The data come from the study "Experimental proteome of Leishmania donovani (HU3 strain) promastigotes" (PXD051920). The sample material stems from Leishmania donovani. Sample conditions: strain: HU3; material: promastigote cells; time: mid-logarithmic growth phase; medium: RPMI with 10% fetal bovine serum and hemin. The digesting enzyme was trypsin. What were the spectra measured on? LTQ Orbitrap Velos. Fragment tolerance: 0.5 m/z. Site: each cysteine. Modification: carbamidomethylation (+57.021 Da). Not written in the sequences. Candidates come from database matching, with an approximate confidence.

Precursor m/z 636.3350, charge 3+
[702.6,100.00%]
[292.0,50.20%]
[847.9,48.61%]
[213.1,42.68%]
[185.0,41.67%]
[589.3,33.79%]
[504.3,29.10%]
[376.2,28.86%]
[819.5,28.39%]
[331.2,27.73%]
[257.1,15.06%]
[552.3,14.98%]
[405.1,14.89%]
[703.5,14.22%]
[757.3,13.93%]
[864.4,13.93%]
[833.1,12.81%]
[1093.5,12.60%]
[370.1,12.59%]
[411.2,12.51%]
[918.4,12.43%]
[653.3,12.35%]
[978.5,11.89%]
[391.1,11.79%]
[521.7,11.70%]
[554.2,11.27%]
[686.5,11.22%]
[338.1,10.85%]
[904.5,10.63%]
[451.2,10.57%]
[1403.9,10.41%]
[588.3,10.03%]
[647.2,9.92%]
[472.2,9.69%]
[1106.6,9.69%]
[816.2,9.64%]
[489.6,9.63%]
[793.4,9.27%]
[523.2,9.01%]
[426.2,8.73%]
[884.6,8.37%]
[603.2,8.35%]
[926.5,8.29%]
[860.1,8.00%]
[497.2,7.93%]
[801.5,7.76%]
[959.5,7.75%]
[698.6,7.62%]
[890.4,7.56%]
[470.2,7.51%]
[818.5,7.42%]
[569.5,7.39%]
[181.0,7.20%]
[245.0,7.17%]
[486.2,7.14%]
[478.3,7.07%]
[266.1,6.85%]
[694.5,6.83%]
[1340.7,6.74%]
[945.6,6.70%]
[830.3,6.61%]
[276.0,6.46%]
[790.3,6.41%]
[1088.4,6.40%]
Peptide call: VLYQPNVDNLYHIYR
Match probability: 99%
Other contenders: nothing close
Chemical formula: C89H131N23O24
Monoisotopic mass: 1905.9737 Da
Error: +4.9 ppm
Order not fixed by the main ion series: P5-V7, L10-Y11, Y14-R15
Peaks accounted for:
338.1: y(2)
451.2: y(3)
588.3: y(4)
864.4: y(6)
978.5: y(7)
489.6: y(7)(2+)
1093.5: y(8)
702.6: y(11)(2+)
847.9: y(13)(2+)
904.5: y(14)(2+)
213.1: b(2)
376.2: b(3)
504.3: b(4)
757.3: y(12)-H2O(2+)
486.2: b(4)-H2O
185.0: a(2)